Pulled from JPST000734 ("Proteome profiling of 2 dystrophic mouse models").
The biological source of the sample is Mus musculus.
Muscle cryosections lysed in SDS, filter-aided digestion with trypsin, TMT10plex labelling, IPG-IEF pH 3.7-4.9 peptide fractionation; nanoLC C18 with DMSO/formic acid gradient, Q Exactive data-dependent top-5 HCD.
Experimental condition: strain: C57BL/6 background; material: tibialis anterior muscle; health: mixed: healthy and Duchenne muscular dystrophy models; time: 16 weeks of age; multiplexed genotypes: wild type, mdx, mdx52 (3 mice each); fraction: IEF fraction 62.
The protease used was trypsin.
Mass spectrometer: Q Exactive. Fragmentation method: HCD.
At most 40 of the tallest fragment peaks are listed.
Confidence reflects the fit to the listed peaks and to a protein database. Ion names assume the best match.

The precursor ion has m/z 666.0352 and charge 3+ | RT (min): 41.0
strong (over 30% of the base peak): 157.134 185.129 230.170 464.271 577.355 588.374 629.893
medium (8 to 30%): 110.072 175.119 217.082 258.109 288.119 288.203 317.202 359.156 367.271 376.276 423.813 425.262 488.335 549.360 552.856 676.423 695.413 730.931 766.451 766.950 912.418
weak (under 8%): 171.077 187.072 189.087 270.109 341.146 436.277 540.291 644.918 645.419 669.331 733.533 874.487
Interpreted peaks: 157.134: a2; 230.170: cleaved tag; 588.374: y6^2; 185.129: b2; 376.276: y1; 288.119: int TDA; 423.813: y3^2; 488.335: y4^2; 552.856: y5^2; 359.156: int TDAA; 367.271: y2^2; 258.109: int DAA; 270.109: int TDA-H2O; 733.533: y2
Proposed peptides:
- AITDAAM[Oxidation]MAEELK[TMT6plex]K[TMT6plex]: 0.55
- AITDAAMM[Oxidation]AEELK[TMT6plex]K[TMT6plex]: 0.45
Measured neutral mass: 1995.084 Da